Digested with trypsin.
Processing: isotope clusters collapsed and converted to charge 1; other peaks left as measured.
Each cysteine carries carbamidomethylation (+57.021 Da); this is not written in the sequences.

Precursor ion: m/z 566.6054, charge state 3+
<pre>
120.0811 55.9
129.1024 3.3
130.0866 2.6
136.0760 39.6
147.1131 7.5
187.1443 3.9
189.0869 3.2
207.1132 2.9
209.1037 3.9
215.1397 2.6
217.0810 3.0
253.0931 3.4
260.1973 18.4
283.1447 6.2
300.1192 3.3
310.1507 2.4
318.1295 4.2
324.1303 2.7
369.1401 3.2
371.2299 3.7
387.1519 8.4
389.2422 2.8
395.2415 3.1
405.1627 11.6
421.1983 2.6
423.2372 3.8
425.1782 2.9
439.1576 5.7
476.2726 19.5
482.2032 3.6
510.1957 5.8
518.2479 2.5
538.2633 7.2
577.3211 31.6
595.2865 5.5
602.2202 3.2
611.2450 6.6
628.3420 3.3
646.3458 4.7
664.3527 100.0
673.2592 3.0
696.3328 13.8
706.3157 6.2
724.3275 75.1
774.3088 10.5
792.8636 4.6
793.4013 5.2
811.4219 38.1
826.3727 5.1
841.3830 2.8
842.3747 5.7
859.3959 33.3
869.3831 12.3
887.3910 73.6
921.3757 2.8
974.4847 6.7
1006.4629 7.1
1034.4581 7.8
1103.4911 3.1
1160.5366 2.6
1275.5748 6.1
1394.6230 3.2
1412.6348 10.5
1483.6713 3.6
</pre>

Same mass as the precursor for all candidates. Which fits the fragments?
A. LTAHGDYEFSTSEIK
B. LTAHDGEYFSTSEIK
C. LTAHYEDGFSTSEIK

B: LTAHDGEYFSTSEIK.

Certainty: 0.99
Assigned peaks:
* 120.0811 = imm. F
* 129.1024 = y1-H2O
* 130.0866 = y1-NH3
* 136.0760 = imm. Y
* 147.1131 = y1
* 187.1443 = a2
* 189.0869 = ST internal
* 209.1037 = AH internal
* 215.1397 = b2
* 217.0810 = SE internal
* 253.0931 = HD internal
* 260.1973 = y2
* 300.1192 = TSE-H2O internal
* 310.1507 = TAH internal
* 318.1295 = TSE internal
* 324.1303 = AHD internal
* 371.2299 = y3-H2O
* 389.2422 = y3
* 395.2415 = a4
* 405.1627 = STSE internal
* 423.2372 = b4
* 425.1782 = TAHD internal
* 439.1576 = HDGE internal
* 476.2726 = y4
* 538.2633 = b5
* 577.3211 = y5
* 595.2865 = b6
* 646.3458 = y6-H2O
* 664.3527 = y6
* 696.3328 = a7
* 706.3157 = b7-H2O
* 724.3275 = b7
* 792.8636 = y14^2
* 811.4219 = y7
* 859.3959 = a8
* 869.3831 = b8-H2O
* 887.3910 = b8
* 974.4847 = y8
* 1006.4629 = a9
* 1034.4581 = b9
* 1103.4911 = b10-H2O
* 1275.5748 = y11
* 1394.6230 = y12-H2O
* 1412.6348 = y12
* 1483.6713 = y13